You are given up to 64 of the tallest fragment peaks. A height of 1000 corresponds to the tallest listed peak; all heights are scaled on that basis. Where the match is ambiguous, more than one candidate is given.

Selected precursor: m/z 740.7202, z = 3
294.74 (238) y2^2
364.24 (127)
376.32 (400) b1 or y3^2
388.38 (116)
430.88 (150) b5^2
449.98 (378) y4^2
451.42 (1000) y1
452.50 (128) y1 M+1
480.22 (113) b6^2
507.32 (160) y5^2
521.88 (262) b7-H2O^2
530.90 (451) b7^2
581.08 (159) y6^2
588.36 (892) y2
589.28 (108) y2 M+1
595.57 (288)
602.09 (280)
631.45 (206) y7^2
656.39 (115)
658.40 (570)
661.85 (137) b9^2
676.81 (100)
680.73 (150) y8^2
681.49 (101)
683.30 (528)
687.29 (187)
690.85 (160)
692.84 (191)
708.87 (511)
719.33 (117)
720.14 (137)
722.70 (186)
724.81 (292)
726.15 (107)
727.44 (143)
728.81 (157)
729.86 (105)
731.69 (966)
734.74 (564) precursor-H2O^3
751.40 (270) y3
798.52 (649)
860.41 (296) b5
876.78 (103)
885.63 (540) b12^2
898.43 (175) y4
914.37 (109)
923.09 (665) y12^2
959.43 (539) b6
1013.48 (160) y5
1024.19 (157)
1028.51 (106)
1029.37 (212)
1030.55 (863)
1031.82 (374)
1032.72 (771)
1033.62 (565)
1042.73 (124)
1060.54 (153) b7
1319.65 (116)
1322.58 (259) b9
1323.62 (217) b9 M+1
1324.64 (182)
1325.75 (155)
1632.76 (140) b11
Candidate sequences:
1. (+304.21)-APEEEVTFDFYHK(+304.21) 0.99
Molecular formula: C91[13C]14H152N18[15N]4O30 | Calculated monoisotopic mass: 2219.1396 Da | Mass error: -0.4 ppm | Intensity explained: 47% | Taxon: Homo sapiens | Precursor neutral mass: 2219.139 Da | Order not fixed by the main ion series: P2-E5

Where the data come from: Sample organism: Homo sapiens. Conditions of this sample: material: cultured cells; health: pancreatic ductal adenocarcinoma (KRAS mutant); extract: total peptides (global proteome); multiplexed conditions: SCH772984 1 uM vs vehicle (DMSO), 1 h and 24 h; fraction: 15. Enzyme used for proteolysis: trypsin. The instrument was Orbitrap Fusion Lumos, and the fragmentation method was CID. MS2 resolution: low (0.5 m/z tolerance).